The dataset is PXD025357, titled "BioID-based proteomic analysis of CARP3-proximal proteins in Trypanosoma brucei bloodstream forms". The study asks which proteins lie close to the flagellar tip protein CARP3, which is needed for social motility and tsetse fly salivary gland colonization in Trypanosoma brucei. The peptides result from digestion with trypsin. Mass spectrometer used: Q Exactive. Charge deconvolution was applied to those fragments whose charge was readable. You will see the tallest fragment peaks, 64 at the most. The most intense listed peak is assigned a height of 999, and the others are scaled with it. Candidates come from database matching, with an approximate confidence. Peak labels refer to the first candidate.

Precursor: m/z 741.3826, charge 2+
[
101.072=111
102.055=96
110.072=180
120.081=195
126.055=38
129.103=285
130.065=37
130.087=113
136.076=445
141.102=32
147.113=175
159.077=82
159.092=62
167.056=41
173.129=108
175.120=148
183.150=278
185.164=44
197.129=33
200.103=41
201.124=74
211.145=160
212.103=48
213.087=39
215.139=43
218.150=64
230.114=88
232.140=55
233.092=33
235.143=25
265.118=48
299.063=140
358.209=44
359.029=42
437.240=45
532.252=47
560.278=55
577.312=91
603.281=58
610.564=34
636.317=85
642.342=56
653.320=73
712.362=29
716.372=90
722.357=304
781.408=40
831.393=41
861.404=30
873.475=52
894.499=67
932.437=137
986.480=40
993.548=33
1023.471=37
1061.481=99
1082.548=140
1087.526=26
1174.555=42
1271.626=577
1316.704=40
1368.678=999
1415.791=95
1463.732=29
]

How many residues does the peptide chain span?
Number of residues: 14.

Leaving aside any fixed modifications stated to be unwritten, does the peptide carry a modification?
Negative.

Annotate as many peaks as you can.
175.120 = y1 +R, 232.140 = y2 +G, 532.252 = y5 +GNE, 603.281 = y6 +A, 716.372 = y7 +I, 831.393 = y8 +D, 932.437 = y9 +T, 1061.481 = y10 +E, 1174.555 = y11 +L, 1271.626 = y12 +P, 636.317 = y12++, 1368.678 = y13 +P, 211.145 = b2 +LP, 183.150 = a2, 437.240 = int PPLE, 653.320 = int PPLETD, 102.055 = E immonium

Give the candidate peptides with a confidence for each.
LPPLETDIAGNEGR
Probability: 99%

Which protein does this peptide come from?
Uncharacterized protein (Tb07.28B13.510, Q57WG9), residues 163 to 176.

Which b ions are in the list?
b2.